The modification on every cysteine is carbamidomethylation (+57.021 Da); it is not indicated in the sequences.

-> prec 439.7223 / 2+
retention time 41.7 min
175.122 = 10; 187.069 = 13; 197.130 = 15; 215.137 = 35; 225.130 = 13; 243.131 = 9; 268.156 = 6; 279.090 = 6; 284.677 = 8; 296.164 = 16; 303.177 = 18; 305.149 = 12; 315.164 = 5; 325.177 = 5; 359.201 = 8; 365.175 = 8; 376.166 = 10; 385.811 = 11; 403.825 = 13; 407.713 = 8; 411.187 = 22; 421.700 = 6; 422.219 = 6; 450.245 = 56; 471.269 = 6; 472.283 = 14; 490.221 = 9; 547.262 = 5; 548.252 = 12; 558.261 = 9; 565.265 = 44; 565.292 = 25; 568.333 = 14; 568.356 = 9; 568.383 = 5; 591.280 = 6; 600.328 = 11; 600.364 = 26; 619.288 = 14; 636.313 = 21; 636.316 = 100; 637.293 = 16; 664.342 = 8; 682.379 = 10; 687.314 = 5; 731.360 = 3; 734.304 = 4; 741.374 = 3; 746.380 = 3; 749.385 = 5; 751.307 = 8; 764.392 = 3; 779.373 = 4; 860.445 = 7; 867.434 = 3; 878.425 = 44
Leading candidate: EIADFQR (confidence 0.99)
Error: +0.8 ppm
Intensity explained: 36%
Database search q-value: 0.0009
Neutral mass: 877.430 Da
Stretches of unproven order: none
Interpreted peaks:
y1 175.12
a2 215.14
b2 243.13
b3-H2O 296.16
y2 303.18
b4-H2O 411.19
y3 450.25
y4-H2O 547.26
y4-NH3 548.25
b5-H2O 558.26
y4 565.27
y5-NH3 619.29
y5 636.31
y6 749.39

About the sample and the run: Taxonomy: Fasciola hepatica. Extracellular vesicles from 5 h adult worm excretory-secretory culture, concentrated by gravity flow dialysis (1000 kDa) and 0.2 µm filtered; in-solution trypsin digestion, C18 stage tip, nanoLC-ESI-MS/MS on Orbitrap Fusion, Mascot/Scaffold search. Recorded for this sample: material: extracellular vesicles from excretory-secretory products; time: adult stage, 5 h culture; extract: gravity flow dialysis isolation. Digestion enzyme: trypsin.